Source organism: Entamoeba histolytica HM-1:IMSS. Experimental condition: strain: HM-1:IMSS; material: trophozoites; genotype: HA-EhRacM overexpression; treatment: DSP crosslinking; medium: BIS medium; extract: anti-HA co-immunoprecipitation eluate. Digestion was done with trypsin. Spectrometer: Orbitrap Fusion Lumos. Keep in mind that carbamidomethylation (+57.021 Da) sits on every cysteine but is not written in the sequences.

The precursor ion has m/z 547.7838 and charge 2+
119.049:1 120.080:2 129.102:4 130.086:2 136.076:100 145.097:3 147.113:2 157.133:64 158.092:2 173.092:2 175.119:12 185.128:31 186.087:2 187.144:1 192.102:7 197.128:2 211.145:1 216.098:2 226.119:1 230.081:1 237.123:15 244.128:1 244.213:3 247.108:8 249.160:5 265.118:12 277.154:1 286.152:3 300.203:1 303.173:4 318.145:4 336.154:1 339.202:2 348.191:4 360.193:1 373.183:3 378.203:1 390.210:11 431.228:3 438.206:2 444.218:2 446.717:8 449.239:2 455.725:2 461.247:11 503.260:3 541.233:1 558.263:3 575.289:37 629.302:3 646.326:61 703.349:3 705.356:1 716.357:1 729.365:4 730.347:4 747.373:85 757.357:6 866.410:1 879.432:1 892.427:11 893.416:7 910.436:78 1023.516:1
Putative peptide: ALYTANASQR - 0.99
Share of listed intensity explained: 92%
Cleavages seen: 8 of 9
Protein: 60S ribosomal protein L26, putative (EHI_152570, C4LSU3)
Location: 17-26
Order not fixed by the main ion series: S8-Q9
Interpreted peaks: 136.076: imm(Y), 145.097: internal TA-CO, 157.133: a2, 158.092: y1-NH3, 173.092: internal TA, 175.119: y1, 185.128: b2, 186.087: internal AN, 216.098: internal SQ, 237.123: internal YT-CO, 247.108: internal YT-H2O, 249.160: internal LY-CO, 265.118: internal YT, 277.154: internal LY, 286.152: y2-NH3, 318.145: internal YTA-H2O, 336.154: internal YTA, 348.191: b3, 360.193: internal LYT-H2O, 373.183: y3-NH3, 378.203: internal LYT, 390.210: y3, 431.228: b4-H2O, 444.218: y4-NH3, 446.717: y8-H2O++, 449.239: b4, 455.725: y8++, 461.247: y4, 503.260: y9-H2O++, 558.263: y5-NH3, 575.289: y5, 629.302: y6-NH3, 646.326: y6, 705.356: b7, 729.365: y7-H2O, 730.347: y7-NH3, 747.373: y7, 892.427: y8-H2O, 893.416: y8-NH3, 910.436: y8, 1023.516: y9